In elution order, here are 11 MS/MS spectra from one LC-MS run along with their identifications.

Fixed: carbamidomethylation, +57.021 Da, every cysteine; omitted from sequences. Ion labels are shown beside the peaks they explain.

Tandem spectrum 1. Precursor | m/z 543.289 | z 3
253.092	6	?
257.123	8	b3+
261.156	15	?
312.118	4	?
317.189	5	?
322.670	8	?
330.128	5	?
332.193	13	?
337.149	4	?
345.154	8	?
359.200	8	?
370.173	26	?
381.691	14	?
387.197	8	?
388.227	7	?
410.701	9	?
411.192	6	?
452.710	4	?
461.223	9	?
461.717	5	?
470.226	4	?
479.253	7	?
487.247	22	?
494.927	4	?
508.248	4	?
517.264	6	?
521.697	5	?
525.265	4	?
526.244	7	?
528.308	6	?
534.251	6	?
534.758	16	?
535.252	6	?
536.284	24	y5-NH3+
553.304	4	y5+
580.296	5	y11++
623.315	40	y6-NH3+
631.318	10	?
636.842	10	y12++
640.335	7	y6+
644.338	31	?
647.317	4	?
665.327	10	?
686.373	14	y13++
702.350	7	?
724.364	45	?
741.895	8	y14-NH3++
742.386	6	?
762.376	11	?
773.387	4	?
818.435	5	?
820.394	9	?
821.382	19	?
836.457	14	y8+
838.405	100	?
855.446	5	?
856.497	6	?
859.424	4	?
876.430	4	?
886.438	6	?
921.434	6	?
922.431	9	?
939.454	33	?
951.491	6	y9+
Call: GAQVIAHDPVSPHTAK [0.90]
Organism: Myxococcus xanthus

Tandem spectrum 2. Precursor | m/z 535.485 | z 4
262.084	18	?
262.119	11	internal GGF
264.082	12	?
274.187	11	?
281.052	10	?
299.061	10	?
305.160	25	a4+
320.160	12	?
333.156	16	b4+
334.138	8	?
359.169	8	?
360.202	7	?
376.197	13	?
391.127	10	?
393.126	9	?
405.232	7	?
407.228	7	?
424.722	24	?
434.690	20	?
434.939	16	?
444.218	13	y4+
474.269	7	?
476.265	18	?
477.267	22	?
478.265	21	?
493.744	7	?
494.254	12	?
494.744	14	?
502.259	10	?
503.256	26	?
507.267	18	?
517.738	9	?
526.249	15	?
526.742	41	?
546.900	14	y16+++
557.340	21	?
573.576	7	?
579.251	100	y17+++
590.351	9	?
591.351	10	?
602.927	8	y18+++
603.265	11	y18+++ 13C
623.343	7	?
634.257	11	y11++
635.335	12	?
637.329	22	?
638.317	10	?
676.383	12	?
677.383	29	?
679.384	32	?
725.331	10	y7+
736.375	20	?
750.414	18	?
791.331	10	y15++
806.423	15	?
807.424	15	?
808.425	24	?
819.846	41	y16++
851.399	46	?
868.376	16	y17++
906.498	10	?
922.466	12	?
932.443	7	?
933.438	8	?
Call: AGGFAPGGGSLHNCMSGHGPDR [0.90]
Organism: Myxococcus xanthus
Likely interfering peptide: YGVIYAGAQK [z=2] - 320.160 b3+; 474.269 y5+; 637.329 y6+; 750.414 y7+; 906.498 y9+

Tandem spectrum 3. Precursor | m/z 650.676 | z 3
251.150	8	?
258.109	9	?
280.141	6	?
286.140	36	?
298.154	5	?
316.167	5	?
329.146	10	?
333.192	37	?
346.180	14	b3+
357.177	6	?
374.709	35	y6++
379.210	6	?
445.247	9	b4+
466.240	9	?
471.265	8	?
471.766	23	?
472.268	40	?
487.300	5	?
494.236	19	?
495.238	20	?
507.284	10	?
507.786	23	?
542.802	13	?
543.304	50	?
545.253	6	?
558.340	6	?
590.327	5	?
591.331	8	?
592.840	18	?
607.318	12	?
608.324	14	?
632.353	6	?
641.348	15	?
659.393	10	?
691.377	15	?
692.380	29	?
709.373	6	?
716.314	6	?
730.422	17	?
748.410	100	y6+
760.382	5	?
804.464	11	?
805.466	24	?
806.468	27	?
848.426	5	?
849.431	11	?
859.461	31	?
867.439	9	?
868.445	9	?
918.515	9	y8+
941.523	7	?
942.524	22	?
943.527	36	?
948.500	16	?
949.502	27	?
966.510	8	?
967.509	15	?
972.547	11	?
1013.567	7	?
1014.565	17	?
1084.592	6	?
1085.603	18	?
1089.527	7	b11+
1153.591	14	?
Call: VM[Oxidation]VVVSDTGQGIPPEHLR [0.90]
Organism: Myxococcus xanthus

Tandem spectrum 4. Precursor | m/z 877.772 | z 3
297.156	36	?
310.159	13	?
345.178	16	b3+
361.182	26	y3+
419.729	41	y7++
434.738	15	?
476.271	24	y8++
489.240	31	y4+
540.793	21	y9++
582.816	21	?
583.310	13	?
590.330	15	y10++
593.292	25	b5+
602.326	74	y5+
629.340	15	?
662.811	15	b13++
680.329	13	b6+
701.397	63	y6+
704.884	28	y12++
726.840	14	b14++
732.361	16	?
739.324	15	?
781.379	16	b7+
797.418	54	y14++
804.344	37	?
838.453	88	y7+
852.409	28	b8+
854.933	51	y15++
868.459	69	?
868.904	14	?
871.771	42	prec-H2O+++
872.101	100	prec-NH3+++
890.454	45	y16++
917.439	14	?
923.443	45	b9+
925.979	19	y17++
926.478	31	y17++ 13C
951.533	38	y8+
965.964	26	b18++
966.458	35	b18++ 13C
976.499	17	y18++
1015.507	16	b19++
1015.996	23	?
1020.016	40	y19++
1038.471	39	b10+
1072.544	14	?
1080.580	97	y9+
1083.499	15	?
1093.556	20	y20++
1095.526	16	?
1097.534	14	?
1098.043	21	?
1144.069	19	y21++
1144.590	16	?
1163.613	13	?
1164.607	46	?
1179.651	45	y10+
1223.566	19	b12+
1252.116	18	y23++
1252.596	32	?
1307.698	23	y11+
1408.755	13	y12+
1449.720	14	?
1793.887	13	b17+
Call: KSETFSTAADGQTQVEIHVLQGER [0.99]
Organism: Myxococcus xanthus

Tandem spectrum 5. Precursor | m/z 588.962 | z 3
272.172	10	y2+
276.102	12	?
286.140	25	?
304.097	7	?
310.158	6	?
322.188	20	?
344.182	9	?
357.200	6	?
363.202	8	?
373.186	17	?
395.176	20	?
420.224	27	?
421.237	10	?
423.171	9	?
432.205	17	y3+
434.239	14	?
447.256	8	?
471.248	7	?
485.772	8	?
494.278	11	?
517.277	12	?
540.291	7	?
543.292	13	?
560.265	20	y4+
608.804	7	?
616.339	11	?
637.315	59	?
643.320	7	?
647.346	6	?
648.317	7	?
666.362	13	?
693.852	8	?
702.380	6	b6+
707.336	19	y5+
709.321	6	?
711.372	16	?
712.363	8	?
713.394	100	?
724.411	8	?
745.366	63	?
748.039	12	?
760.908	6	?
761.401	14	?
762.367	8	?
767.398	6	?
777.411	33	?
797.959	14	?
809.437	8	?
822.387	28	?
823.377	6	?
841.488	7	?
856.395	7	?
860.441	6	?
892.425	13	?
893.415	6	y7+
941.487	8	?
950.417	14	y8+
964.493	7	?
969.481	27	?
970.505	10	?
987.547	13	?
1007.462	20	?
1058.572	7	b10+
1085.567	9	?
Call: TPVKEFLGADFQCPR [0.90]
Organism: Myxococcus xanthus
Likely interfering peptide: GIDFPALCER [z=2] - 286.140 b3+; 648.317 y5+; 745.366 y6+; 1007.462 y8+

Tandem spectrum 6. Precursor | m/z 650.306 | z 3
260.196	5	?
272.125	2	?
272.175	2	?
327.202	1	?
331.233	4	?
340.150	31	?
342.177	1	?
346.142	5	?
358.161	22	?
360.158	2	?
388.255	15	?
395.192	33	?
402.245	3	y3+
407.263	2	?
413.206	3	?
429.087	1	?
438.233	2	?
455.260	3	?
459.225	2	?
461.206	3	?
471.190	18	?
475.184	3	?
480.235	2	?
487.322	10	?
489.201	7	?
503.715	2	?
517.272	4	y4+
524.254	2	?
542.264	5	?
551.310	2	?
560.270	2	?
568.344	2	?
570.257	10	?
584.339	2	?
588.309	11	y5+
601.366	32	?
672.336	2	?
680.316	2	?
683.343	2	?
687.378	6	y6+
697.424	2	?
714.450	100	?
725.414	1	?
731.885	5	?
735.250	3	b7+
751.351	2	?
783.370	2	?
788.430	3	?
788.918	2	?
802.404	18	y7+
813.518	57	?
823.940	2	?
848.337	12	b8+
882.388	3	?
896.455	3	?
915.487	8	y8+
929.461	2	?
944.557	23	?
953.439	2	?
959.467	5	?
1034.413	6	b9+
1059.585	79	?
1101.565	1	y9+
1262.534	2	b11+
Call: KCGDCGGLWIDVADLNR [0.90]

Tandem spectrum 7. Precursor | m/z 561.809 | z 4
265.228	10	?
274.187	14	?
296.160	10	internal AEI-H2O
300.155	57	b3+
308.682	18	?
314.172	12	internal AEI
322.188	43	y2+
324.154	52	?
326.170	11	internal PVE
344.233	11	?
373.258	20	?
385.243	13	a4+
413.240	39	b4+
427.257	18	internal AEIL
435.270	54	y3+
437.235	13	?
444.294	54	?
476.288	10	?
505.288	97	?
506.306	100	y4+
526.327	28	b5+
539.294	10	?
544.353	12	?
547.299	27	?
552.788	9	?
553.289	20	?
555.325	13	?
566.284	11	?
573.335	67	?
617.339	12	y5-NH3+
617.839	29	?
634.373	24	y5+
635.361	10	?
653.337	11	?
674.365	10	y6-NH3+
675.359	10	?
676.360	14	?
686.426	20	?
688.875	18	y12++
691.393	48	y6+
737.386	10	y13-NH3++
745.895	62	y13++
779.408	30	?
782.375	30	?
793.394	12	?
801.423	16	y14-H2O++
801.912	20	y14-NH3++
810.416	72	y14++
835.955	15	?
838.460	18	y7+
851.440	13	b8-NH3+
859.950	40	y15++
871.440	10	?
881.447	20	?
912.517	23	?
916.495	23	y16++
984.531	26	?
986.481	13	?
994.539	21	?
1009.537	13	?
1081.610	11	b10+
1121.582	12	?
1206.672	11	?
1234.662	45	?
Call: VAEILVENGRPVEFGQALFR [0.99]

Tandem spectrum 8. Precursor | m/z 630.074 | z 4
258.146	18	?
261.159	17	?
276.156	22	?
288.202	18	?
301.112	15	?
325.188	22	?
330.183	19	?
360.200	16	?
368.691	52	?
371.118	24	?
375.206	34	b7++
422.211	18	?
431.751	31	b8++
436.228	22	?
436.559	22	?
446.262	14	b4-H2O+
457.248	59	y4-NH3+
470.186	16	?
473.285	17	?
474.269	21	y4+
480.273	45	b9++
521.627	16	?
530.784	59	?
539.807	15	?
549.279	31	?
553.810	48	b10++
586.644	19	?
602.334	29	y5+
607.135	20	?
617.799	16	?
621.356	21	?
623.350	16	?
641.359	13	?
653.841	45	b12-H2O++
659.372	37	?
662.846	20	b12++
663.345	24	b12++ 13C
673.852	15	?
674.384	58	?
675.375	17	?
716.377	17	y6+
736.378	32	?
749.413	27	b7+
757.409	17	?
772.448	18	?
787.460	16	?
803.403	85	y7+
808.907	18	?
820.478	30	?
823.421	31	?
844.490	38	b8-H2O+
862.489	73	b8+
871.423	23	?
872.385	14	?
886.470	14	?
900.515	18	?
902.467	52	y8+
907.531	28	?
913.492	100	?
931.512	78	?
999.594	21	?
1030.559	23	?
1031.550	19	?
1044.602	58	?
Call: RAHVVADLPFMSYQVSNQEAVR [0.90]
Organism: Myxococcus xanthus

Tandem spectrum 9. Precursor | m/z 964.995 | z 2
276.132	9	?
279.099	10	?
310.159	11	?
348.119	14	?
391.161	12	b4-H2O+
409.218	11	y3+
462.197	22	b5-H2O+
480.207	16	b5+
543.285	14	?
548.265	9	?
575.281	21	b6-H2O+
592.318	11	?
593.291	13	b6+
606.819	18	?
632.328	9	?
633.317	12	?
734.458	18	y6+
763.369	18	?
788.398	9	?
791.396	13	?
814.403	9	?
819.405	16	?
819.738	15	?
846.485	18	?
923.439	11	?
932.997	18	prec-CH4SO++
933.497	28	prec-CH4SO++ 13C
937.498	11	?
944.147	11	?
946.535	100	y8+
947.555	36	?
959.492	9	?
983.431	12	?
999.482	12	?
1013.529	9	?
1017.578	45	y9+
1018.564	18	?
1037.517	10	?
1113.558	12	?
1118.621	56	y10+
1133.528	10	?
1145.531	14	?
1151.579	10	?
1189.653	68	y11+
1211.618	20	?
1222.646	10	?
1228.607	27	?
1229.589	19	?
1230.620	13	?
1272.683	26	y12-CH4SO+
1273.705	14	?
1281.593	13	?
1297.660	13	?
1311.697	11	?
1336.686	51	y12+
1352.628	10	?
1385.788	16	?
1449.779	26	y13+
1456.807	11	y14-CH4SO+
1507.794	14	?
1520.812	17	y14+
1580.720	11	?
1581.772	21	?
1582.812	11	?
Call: SGTYALM[Oxidation]ATAPDLLVFSR [0.99]

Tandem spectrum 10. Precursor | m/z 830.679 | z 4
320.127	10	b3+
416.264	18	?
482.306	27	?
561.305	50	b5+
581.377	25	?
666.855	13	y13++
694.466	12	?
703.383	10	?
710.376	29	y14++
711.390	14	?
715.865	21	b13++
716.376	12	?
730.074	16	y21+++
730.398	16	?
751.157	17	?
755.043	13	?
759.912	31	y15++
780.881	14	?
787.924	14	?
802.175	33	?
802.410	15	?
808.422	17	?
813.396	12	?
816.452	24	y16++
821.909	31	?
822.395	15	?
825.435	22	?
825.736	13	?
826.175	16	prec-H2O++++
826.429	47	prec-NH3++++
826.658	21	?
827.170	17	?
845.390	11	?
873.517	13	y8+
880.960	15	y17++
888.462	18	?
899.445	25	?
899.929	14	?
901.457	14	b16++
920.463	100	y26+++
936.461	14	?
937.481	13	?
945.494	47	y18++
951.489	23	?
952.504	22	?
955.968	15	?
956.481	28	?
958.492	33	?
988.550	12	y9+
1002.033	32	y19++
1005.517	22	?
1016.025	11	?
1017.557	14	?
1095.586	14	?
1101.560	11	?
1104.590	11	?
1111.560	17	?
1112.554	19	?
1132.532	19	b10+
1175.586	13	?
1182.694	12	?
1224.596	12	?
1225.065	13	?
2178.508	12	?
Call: DGFKLPDETEGKIEELVSSGSIDSIRPTATK [0.90]
Organism: Myxococcus xanthus

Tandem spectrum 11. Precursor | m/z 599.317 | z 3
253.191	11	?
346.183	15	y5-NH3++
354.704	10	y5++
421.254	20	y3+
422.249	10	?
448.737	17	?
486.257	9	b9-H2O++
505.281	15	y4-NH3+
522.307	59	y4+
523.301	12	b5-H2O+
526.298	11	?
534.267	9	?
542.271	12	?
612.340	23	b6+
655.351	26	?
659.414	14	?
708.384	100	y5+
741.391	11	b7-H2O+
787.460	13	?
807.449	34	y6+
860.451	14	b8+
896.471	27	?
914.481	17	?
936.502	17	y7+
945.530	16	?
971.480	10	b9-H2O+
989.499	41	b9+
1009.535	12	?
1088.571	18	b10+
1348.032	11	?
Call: KVPSEAFTEVWTFVR [0.90]

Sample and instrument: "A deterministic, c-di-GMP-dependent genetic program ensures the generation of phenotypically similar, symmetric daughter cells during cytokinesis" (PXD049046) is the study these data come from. This one is from Myxococcus xanthus. The study asks how the diguanylate cyclase DmxA is recruited to the cell division site in Myxococcus xanthus and how its cytokinesis-timed c-di-GMP burst yields phenotypically similar daughter cells. Proximity labelling with miniTurbo-tagged baits (DmxA, FtsK) versus an sfGFP-miniTurbo control was used in cephalexin-treated cells to find divisome partners. Sample details: material: cells; treatment: biotin 100 µM and cephalexin 35 µg/ml; time: 4 h; medium: 1% CTT liquid medium; extract: streptavidin enrichment of biotinylated proteins, on-bead tryptic digest. Protease used: trypsin. Acquired on Orbitrap Exploris 480 with HCD.